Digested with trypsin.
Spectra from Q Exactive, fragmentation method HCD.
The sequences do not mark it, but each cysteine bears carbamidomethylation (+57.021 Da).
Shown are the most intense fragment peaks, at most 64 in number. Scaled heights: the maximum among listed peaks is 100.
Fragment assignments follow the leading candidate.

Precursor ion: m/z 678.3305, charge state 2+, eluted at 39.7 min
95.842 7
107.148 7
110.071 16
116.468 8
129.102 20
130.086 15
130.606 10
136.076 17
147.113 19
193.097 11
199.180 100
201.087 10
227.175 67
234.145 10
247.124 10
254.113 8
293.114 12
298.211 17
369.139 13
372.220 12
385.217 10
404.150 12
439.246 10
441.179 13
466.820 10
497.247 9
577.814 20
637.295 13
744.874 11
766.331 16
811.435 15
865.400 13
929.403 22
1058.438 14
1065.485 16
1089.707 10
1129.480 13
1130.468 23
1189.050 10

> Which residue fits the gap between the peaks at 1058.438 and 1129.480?
The match is alanine (A): gap 71.042, residue mass 71.037.

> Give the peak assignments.
147.113 -> y1 | 637.295 -> y5 | 766.331 -> y6 | 929.403 -> y7 | 1058.438 -> y8 | 1129.480 -> y9 | 227.175 -> b2 | 298.211 -> b3 | 129.102 -> y1-H2O | 130.086 -> y1-NH3 | 385.217 -> y3-H2O | 865.400 -> y7-CH4SO | 1065.485 -> y9-CH4SO | 199.180 -> a2 | 201.087 -> int AE | 293.114 -> int EY | 136.076 -> immonium Y

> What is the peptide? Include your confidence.
* ILAEYESM[+15.9949]QQK: almost certain

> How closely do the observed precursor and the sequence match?
Calculated m/z 678.3292 implies an error of +1.9 ppm.

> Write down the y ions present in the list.
y1, y5, y6, y7, y8 and y9.

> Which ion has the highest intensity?
m/z 199.180 is labelled a2, which refers to the first 2 residues (IL), charge 1+, minus CO.

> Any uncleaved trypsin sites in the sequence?
None.